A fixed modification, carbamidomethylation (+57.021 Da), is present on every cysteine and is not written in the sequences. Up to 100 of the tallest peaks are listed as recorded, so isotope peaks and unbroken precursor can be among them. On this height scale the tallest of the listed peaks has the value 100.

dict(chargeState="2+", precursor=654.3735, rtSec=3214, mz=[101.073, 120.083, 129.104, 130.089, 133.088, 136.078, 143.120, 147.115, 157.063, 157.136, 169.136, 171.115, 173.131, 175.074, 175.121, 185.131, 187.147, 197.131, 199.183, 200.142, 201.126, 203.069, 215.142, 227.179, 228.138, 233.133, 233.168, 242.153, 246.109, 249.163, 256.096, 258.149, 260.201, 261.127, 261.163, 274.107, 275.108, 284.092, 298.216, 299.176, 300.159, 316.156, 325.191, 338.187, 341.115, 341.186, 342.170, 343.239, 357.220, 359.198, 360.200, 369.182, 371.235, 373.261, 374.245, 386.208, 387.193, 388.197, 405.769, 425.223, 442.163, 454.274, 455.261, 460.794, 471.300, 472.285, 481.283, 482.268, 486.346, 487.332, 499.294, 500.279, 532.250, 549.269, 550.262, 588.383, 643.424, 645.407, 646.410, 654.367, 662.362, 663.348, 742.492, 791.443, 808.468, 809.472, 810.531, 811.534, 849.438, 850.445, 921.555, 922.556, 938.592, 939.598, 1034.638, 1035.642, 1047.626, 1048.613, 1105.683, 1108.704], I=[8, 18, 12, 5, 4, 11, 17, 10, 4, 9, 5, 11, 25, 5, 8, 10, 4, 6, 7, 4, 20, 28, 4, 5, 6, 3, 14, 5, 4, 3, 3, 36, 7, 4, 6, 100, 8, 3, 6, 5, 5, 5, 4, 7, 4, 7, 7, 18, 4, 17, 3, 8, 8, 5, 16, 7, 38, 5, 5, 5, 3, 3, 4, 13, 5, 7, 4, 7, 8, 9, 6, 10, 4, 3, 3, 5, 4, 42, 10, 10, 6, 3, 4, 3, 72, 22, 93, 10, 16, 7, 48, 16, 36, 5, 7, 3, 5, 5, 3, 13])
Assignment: SDALLYGTLNIK, very strong, 99%
Mods: none | Elemental formula: C59H98N14O19 | Precursor mass error: +14.7 ppm | Order not fixed by the main ion series: S1-D2
Explained peaks: y1-H2O at 129.104; y1-NH3 at 130.089; imm Y at 136.078; y1 at 147.115; a2 at 175.074; b2 at 203.069; a3 at 246.109; b3-H2O at 256.096; y2 at 260.201; b3 at 274.107; b3 M+1 at 275.108; int ALL at 298.216; int DAL at 300.159; y3-NH3 at 357.220; a4 at 359.198; a4 M+1 at 360.200; b4-H2O at 369.182; y3 at 374.245; int GTLN at 386.208; b4 at 387.193; b4 M+1 at 388.197; a5 at 472.285; b5-H2O at 482.268; y4 at 487.332; b5 at 500.279; y5 at 588.383; y6 at 645.407; y6 M+1 at 646.410; b6 at 663.348; y7-NH3 at 791.443; y7 at 808.468; y7 M+1 at 809.472; y8 at 921.555; y8 M+1 at 922.556; y9 at 1034.638; y10 at 1105.683
Likely co-fragmented peptide: SLGIQPNILVVR (2+, m/z 654.91): y1 at 175.121; b2 at 201.126; b3 at 258.149; b4 at 371.235; y3 at 373.261; y4 at 486.346; b5 at 499.294; y7 at 810.531; y8 at 938.592; b10 at 1035.642; y10 at 1108.704

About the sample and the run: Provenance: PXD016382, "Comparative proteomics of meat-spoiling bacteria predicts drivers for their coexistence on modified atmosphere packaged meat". Recorded for this sample: material: bacterial cells; medium: meat simulation medium; time: exponential growth phase. Peptides were generated by digestion with trypsin. Spectra from Q Exactive HF-X, fragmentation method HCD.